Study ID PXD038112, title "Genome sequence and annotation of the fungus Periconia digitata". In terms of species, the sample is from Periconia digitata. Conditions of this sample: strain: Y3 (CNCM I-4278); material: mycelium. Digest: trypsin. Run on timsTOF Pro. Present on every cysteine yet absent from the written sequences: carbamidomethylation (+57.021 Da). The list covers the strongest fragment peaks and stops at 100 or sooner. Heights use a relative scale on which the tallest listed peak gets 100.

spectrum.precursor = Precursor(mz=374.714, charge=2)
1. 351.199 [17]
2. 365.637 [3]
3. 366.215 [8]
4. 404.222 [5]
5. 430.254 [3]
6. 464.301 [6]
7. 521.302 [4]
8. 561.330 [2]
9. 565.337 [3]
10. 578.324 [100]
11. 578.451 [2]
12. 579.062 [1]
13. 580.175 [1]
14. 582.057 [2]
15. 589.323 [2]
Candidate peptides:
1. GIGGLFGK (medium, 80%)
Peak assignments:
351.199  y3
366.215  p-NH3 2+
521.302  y5
578.324  y6